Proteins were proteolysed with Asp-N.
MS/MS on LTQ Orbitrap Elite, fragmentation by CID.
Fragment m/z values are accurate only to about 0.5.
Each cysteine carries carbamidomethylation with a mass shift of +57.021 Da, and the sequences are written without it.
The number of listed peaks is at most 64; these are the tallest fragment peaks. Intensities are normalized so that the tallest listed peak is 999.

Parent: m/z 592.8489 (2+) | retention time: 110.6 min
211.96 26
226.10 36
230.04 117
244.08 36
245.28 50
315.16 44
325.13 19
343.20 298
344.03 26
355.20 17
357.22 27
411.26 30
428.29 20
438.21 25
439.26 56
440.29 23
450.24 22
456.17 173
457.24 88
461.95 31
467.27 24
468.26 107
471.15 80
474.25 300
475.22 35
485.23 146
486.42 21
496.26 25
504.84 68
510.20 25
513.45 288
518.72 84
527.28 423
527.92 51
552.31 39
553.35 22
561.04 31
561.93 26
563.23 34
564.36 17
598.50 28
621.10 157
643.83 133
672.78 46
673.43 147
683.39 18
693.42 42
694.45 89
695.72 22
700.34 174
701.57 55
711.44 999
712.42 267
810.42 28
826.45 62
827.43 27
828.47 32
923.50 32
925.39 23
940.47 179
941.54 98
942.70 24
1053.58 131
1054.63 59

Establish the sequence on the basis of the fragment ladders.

From precursor m/z 592.8489 and charge 2+, the neutral mass comes to 1183.683 Da.

From a start of water plus a proton (19.018), the y ions read from the C-terminal end:
y2 245.28: +226.26 = tentatively E + P, or L/I + L/I, order unknown
y4 474.25: +228.97 = tentatively D + N, or K/Q + T, order unknown
y6 700.34: +226.09 = tentatively E + P, or L/I + L/I, order unknown
y7 828.47: +128.13 = K/Q
y8 941.54: +113.07 = L/I
From the end of the y ladder to the whole peptide (MH+): 243.15 = tentatively D + K/Q, or E + N, or G + W, or R + S, order unknown

b series, N-terminal end first, starting from the mass of a proton (1.007):
b2 244.08: +243.07 = tentatively D + K/Q, or E + N, or G + W, or R + S, order unknown
b3 357.22: +113.14 = L/I
b4 485.23: +128.01 = K/Q
b6 711.44: +226.21 = tentatively E + P, or L/I + L/I, order unknown
b7 826.45: +115.01 = D
b8 940.47: +114.02 = N
b9 1053.58: +113.11 = L/I
Taking water and the last b ion from MH+ leaves 113.10 = L/I

So far the sequence reads <gap 243.07>L(K/Q)<gap 226.21>DNLL, with masses in place of the unread parts. Each L may be isoleucine.

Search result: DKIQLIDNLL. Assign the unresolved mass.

243.07: DK, 243.122 by calculation
226.21: LI, 226.168 by calculation
Peptide mass: 1183.681 Da (calculated).

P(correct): 99%
Assignments: b2-H2O 226.10, b2 244.08, y2 245.28, b3 357.22, y4-H2O 456.17, b4-H2O 467.27, b4-NH3 468.26, y4 474.25, y4 isotope 475.22, b4 485.23, b4 isotope 486.42, b9++ 527.28, b6-H2O 693.42, b6-NH3 694.45, y6 700.34, b6 711.44, b6 isotope 712.42, y7-H2O 810.42, b7 826.45, b7 isotope 827.43, y7 828.47, b8 940.47, y8 941.54, y8 isotope 942.70, b9 1053.58, b9 isotope 1054.63